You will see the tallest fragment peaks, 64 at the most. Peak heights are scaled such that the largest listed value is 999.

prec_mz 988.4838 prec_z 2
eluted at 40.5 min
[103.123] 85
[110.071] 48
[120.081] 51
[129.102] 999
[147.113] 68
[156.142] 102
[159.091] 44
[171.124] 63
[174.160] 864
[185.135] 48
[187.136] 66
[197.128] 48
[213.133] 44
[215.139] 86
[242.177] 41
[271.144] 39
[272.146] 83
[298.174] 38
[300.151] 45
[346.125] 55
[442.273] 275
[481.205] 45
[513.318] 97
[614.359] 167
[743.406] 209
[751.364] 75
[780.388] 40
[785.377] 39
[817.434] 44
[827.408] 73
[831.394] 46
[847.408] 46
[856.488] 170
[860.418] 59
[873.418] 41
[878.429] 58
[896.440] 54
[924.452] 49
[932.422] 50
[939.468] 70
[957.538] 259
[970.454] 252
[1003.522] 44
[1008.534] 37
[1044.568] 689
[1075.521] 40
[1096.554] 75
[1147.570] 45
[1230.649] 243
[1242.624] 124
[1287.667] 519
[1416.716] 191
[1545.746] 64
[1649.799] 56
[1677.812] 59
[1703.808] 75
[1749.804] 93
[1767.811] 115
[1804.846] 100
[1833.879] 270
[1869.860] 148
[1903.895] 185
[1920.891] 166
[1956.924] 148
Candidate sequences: {"ITTDEEGWSTLETAPAVR": "high"}
Monoisotopic mass: 1974.9535 Da; Mass error: -0.2 ppm; Backbone bonds with an ion: 12 of 17; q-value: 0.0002; Neutral mass: 1974.953 Da
What each peak is: 159.091 W immonium, 197.128 b2-H2O+, 215.139 b2+, 298.174 b3-H2O+, 346.125 internal TDE, 442.273 y4+, 513.318 y5+, 614.359 y6+, 743.406 y7+, 856.488 y8+, 957.538 y9+, 1044.568 y10+, 1230.649 y11+, 1287.667 y12+, 1416.716 y13+, 1545.746 y14+

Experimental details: Enzyme used for proteolysis: trypsin.